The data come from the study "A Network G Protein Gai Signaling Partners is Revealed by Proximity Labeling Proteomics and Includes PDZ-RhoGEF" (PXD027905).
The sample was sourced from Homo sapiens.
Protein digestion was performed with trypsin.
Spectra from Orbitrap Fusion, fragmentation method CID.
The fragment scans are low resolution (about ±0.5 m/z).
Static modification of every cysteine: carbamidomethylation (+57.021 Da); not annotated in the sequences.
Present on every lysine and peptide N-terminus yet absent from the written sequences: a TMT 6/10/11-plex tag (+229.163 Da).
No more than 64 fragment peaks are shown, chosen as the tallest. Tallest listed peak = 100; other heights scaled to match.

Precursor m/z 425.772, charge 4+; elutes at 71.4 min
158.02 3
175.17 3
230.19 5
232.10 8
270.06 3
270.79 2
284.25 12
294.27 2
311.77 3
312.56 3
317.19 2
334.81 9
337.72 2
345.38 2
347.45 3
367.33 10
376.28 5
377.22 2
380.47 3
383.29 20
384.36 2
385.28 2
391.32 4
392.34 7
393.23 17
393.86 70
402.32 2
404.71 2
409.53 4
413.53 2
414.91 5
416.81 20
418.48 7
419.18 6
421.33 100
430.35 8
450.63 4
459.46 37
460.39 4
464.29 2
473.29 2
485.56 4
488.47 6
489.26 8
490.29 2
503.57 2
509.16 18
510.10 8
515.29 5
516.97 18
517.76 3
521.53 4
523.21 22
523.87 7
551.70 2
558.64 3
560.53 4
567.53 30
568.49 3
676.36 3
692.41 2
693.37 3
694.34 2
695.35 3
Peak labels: 421.33 [precursor-18^4] | 459.46 [y4^2] | 567.53 [y6^2 or b3] | 383.29 [b5-18^2] | 516.97 [y5^2] | 284.25 [b3^2] | 367.33 [y2^2] | 334.81 [b4^2] | 430.35 [b2] | 376.28 [y1]
Best match: SLHTDALKK (prob. 0.99)
Chemical formula: C68[13C]12H137N16[15N]3O20 | Explained intensity: 44% | Backbone bonds with an ion: 6 of 8 | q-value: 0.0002 | From protein: Inactive tyrosine-protein kinase PEAK1 (PEAK1, Q9H792) | Position in protein: 1292-1300 | Measured neutral mass: 1699.059 Da